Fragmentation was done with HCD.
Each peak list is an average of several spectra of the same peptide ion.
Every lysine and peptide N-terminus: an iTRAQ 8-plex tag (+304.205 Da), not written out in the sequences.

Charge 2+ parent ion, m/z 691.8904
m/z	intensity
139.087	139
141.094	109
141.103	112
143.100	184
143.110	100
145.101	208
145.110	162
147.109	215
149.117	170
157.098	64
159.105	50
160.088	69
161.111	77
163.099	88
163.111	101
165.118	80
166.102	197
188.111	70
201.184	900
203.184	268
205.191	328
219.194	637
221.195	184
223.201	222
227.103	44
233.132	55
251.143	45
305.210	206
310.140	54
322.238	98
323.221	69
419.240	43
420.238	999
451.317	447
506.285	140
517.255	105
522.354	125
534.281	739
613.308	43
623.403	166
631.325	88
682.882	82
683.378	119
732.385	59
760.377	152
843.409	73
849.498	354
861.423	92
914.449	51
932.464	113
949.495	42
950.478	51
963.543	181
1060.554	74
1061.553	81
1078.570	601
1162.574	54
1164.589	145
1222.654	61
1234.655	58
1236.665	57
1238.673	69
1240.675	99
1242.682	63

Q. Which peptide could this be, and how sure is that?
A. DNPETAK
Match confidence: 0.99

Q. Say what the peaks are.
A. b1 at 420.238 | b2 at 534.281 | y1 at 451.317 | y5 at 849.498 | cleaved tag at 305.210 | y6 at 963.543 | y3 at 623.403 | b4 at 760.377 | a2 at 506.285 | y2 at 522.354 | prec-NH3 2+ at 683.378 | b6 at 932.464 | b2-NH3 at 517.255 | b5 at 861.423 | prec-H2O 2+ at 682.882 | b5-H2O at 843.409 | a4 at 732.385 | b6-H2O at 914.449

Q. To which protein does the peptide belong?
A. Protein RecA (recA, P0A7G6), residues 312 to 318.

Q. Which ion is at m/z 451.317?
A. m/z 451.317 is due to y1, that is, the last residue (K), charge 1+.

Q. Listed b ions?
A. b1, b2, b4, b5 and b6.

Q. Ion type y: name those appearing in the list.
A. y1, y2, y3, y5 and y6.